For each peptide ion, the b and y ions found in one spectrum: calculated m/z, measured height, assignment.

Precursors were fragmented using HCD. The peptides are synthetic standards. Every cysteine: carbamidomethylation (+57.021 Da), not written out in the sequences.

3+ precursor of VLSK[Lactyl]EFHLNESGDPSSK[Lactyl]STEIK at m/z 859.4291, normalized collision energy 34
147.113 100 y1
213.160 60 b2
260.197 76 y2
524.780 26 y9++
577.319 30 y5
864.467 30 y7
951.499 30 y8
974.468 18 y17++
1048.552 92 y9
1182.564 19 y20++
1220.600 17 y11
1528.728 17 b13

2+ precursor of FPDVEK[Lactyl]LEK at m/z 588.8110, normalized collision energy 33
147.113 25 y1
245.128 9 b2
276.155 8 y2
360.155 9 b3
389.239 10 y3
394.695 3 b6++
459.224 2 b4
515.277 100 y8++
589.356 22 y4
718.398 28 y5
788.383 3 b6
817.467 37 y6
932.494 79 y7
1029.546 37 y8

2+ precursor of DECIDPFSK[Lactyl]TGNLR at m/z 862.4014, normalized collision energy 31
175.119 17 y1
245.077 25 b2
288.203 4 y2
402.246 2 y3
459.267 9 y4
497.769 2 y8++
546.296 13 y9++
560.315 17 y5
603.809 5 y10++
660.351 1 y11++
760.431 8 y6
847.463 20 y7
994.532 4 y8
1091.584 100 y9
1206.611 44 y10
1319.695 10 y11